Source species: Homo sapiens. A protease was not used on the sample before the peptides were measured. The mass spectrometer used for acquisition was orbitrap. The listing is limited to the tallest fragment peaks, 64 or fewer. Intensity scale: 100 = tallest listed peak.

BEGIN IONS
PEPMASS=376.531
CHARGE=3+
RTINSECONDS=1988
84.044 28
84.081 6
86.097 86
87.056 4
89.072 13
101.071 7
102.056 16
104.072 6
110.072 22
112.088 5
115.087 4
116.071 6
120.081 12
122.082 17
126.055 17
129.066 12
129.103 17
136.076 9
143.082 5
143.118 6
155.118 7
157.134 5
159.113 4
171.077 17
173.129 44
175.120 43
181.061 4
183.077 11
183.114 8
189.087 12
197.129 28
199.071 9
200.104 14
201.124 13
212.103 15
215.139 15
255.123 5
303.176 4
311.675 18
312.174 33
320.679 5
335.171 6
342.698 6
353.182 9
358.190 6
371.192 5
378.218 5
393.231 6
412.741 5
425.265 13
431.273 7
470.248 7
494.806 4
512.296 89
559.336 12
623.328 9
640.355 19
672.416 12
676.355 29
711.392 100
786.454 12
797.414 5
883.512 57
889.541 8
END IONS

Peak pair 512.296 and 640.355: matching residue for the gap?
Gap: 128.059 | Match: glutamine (Q) | Residue mass: 128.059

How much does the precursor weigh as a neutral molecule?
1126.571 Da, calculated as (m/z − 1.00728) × 3.

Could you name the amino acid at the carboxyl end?
R, arginine.

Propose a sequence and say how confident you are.
1) ESSIAQSIHR (99%)

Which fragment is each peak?
y1 +R at 175.120, y3 +IH at 425.265, y4 +S at 512.296, y5 +Q at 640.355, y5 2+ at 320.679, y6 +A at 711.392, y7 2+ +I at 412.741, y5-NH3 at 623.328, y5-H2O 2+ at 311.675, b2-H2O at 199.071, a1 at 102.056, a2 at 189.087, int(SI-CO) at 173.129, int(SI-H2O) at 183.114, int(AQ) at 200.104, int(SI) at 201.124, imm. E-H2O at 84.044, imm. L/I at 86.097, imm. Q at 101.071, imm. H at 110.072, imm. R-NH3 at 112.088
Apparently also in the isolation window: EIPNIQKQR [z=3] - y2 at 303.176, y3 at 431.273, y4 at 559.336, y5 at 672.416, y7 at 883.512